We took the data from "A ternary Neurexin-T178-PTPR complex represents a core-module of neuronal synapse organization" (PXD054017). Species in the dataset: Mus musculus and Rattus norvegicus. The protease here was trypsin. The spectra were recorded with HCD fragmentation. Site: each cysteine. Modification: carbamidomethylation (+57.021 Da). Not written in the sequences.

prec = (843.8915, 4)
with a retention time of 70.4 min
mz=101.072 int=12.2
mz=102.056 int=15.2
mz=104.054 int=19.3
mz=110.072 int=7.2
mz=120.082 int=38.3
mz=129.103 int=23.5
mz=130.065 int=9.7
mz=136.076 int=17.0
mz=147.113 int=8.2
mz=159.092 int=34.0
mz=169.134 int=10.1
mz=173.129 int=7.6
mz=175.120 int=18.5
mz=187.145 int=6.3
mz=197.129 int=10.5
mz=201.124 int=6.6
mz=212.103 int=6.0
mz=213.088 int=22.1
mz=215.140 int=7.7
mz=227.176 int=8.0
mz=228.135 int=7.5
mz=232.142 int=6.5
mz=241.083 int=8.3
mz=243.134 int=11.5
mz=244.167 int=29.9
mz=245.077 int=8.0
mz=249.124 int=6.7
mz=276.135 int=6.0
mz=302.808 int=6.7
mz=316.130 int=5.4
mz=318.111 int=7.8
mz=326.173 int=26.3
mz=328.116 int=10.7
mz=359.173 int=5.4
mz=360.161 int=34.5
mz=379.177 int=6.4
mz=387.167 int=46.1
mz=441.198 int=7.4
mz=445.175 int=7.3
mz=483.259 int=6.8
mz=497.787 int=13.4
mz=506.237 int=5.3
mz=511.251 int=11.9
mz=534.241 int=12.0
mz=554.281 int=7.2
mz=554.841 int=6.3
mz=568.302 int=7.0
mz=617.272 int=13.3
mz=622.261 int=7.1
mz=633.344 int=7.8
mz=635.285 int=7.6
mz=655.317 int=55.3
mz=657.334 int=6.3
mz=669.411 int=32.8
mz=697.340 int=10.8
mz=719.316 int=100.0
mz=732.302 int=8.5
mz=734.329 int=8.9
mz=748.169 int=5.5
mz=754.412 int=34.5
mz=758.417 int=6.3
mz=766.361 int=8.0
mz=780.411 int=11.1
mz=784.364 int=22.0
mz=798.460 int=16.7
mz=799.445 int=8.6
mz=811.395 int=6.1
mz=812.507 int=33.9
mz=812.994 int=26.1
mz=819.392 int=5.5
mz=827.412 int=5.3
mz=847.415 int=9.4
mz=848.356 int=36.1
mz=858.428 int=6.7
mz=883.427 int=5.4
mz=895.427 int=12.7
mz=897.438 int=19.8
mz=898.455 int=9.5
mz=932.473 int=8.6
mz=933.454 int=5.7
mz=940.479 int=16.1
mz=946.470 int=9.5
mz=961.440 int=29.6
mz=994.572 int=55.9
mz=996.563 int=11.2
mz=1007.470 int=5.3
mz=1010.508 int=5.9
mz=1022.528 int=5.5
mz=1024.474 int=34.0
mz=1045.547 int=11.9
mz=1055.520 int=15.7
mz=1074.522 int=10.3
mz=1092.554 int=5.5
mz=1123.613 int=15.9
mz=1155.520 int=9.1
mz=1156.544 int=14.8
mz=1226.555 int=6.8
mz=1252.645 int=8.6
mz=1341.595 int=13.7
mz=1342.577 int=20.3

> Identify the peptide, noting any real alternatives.
KTQQFFDEMADPDLLEESSSLLEPNEM[+15.9949]GR (prob. 99%)

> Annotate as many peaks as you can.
[(175.120, "y1 +R"), (232.142, "y2 +G"), (379.177, "y3 +M[+15.9949]"), (622.261, "y5 +NE"), (719.316, "y6 +P"), (360.161, "y6++"), (848.356, "y7 +E"), (961.440, "y8 +L"), (1074.522, "y9 +L"), (633.344, "b5"), (780.411, "b6 +F"), (895.427, "b7 +D"), (1024.474, "b8 +E"), (1155.520, "b9 +M"), (1226.555, "b10 +A"), (1341.595, "b11 +D"), (655.317, "y6-CH4SO"), (784.364, "y7-CH4SO"), (1007.470, "y18-H2O++"), (318.111, "MAD internal"), (326.173, "PDL internal"), (328.116, "DPD internal"), (441.198, "DPDL internal"), (568.302, "PDLLE internal"), (697.340, "PDLLEE internal"), (101.072, "immonium Q"), (102.056, "immonium E"), (104.054, "immonium M"), (120.082, "immonium F")]